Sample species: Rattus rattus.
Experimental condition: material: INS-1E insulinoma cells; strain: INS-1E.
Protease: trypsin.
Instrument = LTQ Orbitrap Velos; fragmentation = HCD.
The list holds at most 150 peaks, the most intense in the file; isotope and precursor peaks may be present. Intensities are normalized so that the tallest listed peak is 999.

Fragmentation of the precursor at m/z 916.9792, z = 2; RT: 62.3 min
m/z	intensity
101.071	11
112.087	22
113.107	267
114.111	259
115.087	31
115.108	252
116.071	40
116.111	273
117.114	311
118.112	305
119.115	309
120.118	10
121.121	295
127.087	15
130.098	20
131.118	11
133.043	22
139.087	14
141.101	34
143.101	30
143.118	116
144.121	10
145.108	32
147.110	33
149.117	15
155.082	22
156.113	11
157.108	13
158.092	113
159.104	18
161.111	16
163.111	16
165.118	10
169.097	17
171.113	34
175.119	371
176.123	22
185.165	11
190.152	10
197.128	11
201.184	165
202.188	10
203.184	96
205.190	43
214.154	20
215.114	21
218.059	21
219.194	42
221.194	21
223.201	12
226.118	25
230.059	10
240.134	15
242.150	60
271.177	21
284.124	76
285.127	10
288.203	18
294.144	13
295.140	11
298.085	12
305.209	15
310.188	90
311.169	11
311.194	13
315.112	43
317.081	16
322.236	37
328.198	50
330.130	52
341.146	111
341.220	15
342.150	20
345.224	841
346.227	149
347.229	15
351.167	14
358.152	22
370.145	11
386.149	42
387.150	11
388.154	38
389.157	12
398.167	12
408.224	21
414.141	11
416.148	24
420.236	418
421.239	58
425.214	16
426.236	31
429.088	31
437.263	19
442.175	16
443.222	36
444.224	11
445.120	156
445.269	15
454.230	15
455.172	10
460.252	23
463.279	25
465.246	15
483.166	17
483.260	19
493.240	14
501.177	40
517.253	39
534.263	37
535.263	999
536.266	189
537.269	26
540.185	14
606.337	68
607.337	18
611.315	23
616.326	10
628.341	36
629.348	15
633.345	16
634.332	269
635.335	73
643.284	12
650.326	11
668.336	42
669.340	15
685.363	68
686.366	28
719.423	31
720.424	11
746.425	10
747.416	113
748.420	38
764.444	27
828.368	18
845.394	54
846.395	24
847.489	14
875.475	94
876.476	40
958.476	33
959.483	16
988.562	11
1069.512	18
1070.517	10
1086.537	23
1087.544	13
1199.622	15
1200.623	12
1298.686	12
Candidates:
  (+304.21)-DDVIQIC(+57.02)GPADGIR: 0.99
Formula: C70[13C]7H129N22[15N]O26S
Share of listed intensity explained: 82%
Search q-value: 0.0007
Protein match: RCG50655 (Tfcp2, A6KCK2)
Precursor neutral mass: 1831.944 Da
Order taken from the database: P9-A10
Assigned peaks: 101.07 = Q immonium, 112.09 = R-NH3 immonium, 113.11 = reporter ion, 114.11 = reporter ion, 115.11 = reporter ion, 116.11 = reporter ion, 117.11 = reporter ion, 118.11 = reporter ion, 119.12 = reporter ion, 120.12 = reporter ion, 121.12 = reporter ion, 127.09 = internal GP-CO, 133.04 = C(cam) immonium, 141.10 = internal PA-CO, 143.12 = internal GI-CO, 144.12 = internal GI-CO isotope, 155.08 = internal GP, 157.11 = y1-H2O, 158.09 = y1-NH3, 169.10 = internal PA, 171.11 = internal GI, 175.12 = y1, 176.12 = y1 isotope, 214.15 = internal IQ-CO, 218.06 = internal C(+57.02)G, 226.12 = internal GPA, 242.15 = internal IQ, 271.18 = y2-NH3, 284.12 = internal PAD, 285.13 = internal PAD isotope, 288.20 = y2, 305.21 = intact tag, 315.11 = internal C(+57.02)GP, 328.20 = y3-NH3, 341.15 = internal GPAD, 341.22 = internal VIQ, 342.15 = internal GPAD isotope, 345.22 = y3, 346.23 = y3 isotope, 347.23 = y3 2nd isotope, 386.15 = internal C(+57.02)GPA, 387.15 = internal C(+57.02)GPA isotope, 420.24 = b1, 421.24 = b1 isotope, 443.22 = y4-NH3, 444.22 = y4-NH3 isotope, 454.23 = internal PADGI, 460.25 = y4, 517.25 = b2-H2O, 535.26 = b2, 536.27 = b2 isotope, 537.27 = b2 2nd isotope, 606.34 = a3, 607.34 = a3 isotope, 611.32 = y6-NH3, 616.33 = b3-H2O, 628.34 = y6, 629.35 = y6 isotope, 634.33 = b3, 635.34 = b3 isotope, 668.34 = y7-NH3, 669.34 = y7-NH3 isotope, 685.36 = y7, 686.37 = y7 isotope, 719.42 = a4, 720.42 = a4 isotope, 747.42 = b4, 748.42 = b4 isotope, 828.37 = y8-NH3, 845.39 = y8, 846.40 = y8 isotope, 847.49 = a5, 875.48 = b5, 876.48 = b5 isotope, 958.48 = y9, 959.48 = y9 isotope, 988.56 = b6, 1069.51 = y10-NH3, 1070.52 = y10-NH3 isotope, 1086.54 = y10, 1087.54 = y10 isotope, 1199.62 = y11, 1200.62 = y11 isotope, 1298.69 = y12